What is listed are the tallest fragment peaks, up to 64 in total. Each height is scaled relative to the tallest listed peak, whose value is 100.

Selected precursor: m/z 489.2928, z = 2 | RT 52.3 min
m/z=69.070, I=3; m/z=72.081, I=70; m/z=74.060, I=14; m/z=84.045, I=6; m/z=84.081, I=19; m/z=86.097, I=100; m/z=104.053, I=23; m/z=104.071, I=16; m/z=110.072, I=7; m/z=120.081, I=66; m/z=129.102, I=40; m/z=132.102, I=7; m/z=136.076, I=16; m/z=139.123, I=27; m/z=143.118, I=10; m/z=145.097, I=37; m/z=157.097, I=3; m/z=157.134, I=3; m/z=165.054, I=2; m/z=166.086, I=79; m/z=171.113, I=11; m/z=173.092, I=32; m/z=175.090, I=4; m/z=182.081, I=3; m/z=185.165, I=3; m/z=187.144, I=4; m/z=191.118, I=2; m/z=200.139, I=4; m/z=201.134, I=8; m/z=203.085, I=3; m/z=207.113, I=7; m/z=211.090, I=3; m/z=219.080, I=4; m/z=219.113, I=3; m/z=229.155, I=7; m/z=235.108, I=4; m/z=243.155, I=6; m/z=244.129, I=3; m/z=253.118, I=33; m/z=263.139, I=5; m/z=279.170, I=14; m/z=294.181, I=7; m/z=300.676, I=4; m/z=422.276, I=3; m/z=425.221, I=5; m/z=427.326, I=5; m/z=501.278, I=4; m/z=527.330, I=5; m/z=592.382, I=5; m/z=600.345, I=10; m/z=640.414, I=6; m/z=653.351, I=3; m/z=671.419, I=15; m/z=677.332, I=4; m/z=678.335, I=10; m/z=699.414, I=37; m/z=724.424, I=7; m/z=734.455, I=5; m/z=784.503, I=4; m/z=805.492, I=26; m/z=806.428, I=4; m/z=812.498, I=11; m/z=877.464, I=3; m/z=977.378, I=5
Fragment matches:
mz,ion
72.081,imm(V)
74.060,a1
86.097,imm(L/I)
120.081,imm(F)
145.097,a2
166.086,y1
173.092,b2
244.129,b3
279.170,y2
300.676,b6(2+)
501.278,b5
600.345,b6
671.419,a7
699.414,b7
734.455,y6
784.503,a8
805.492,y7
812.498,b8
Peptide call: TAATRVVIF [firm]
Cleavages seen: 6 of 8; Protein's organism: Homo sapiens; Neutral mass: 976.571 Da; Order taken from the database: T1-A2, T4-R5

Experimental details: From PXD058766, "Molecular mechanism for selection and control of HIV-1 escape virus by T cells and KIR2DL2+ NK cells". Species in the dataset: Homo sapiens and Human immunodeficiency virus 1. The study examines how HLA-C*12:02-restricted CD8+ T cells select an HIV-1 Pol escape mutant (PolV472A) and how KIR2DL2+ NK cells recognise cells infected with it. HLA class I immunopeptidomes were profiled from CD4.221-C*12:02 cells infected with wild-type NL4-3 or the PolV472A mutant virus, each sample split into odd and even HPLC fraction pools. The sample: strain: CD4.221-C*12:02; material: B lymphoblastoid cells; treatment: HIV-1 NL4-3 PolV472A infection; genotype: virus Pol V472A mutant; time: 3 days post infection; extract: HLA class I peptides (W6/32 immunoprecipitation); fraction: odd fraction pool. The peptides were measured without protease digestion. Run on Q Exactive HF.